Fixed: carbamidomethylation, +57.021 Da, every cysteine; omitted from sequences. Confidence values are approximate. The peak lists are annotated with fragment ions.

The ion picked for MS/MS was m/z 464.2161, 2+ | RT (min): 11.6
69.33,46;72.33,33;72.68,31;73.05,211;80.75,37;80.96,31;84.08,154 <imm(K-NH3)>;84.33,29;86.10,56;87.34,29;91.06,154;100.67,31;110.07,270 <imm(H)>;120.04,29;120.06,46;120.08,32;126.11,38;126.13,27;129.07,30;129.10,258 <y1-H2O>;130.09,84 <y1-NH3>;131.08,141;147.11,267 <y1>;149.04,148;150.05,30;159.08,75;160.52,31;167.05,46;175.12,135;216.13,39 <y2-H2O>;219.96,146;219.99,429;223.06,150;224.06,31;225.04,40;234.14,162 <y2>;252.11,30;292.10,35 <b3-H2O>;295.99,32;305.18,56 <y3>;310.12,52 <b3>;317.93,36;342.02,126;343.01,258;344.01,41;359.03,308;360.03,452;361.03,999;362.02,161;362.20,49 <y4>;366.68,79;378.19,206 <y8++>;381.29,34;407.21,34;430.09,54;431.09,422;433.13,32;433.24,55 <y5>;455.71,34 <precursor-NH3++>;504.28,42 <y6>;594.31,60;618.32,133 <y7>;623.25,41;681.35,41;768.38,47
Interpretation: DGHNAAGASK, firm
Modifications: none
Elemental formula: C36H58N14O15
Calculated monoisotopic mass: 926.4206 Da
Mass error: -3.2 ppm
Source protein: GH11867p (Rpb7, Q95U32)
Position in protein: 35-44

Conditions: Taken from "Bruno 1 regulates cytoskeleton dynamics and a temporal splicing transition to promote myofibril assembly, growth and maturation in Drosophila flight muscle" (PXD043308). The sample derives from Drosophila melanogaster. Sample conditions: material: flight muscle. The protease used was trypsin. Which instrument and fragmentation? Q Exactive HF and HCD.